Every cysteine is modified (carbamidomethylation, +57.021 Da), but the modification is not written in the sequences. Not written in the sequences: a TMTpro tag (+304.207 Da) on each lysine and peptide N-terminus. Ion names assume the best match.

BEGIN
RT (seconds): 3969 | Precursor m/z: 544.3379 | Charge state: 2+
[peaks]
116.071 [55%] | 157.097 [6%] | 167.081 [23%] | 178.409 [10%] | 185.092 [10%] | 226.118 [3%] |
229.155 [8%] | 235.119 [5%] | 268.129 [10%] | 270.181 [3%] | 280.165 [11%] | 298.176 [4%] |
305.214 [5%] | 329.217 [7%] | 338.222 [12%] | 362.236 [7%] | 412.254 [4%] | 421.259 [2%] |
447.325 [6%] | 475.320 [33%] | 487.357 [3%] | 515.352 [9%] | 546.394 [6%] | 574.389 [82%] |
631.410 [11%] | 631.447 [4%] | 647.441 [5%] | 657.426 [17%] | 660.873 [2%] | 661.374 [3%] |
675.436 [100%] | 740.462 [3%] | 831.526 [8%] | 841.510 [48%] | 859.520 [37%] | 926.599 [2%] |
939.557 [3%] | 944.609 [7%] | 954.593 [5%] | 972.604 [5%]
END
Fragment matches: 116.071: y1 +P | 229.155: y2 +L | 362.236: b1 +G | 475.320: b2 +L | 574.389: b3 +V | 675.436: b4 +T | 859.520: b6 +PS | 972.604: b7 +L | 298.176: y3-H2O | 657.426: b4-H2O | 841.510: b6-H2O | 954.593: b7-H2O | 447.325: a2 | 546.394: a3 | 647.441: a4 | 831.526: a6 | 944.609: a7 | 157.097: PS-CO internal | 167.081: PS-H2O internal | 185.092: PS internal | 305.214: whole tag
Peptide call: GLVTPSLP (very strong)
Mods: only the fixed ones | Elemental formula: C44[13C]7H87N9[15N]2O14 | Calculated monoisotopic mass: 1086.6610 Da | Precursor mass error: +0.3 ppm | Protein match: Enhancer of mRNA-decapping protein 4 (EDC4, Q6P2E9) | Residues: 1394-1401 | Organism: Homo sapiens | Neutral mass: 1086.661 Da | Specificity: one end was not made by the enzyme

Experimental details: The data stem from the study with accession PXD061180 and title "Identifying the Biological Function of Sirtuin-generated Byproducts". Material from Homo sapiens was analysed. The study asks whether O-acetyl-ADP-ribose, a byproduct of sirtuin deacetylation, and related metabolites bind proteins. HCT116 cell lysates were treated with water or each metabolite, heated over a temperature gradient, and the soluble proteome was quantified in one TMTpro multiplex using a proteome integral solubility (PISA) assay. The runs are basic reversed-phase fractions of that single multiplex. Sample details: strain: HCT116; material: cell lysate; extract: soluble fraction after 48-58 °C heat gradient; multiplexed treatments: water control, O-acetyl-ADP-ribose, ADP-ribose, nicotinamide, NAD, AMP (1 mM each). Digestion: trypsin. Which instrument and fragmentation? Orbitrap Fusion Lumos and HCD.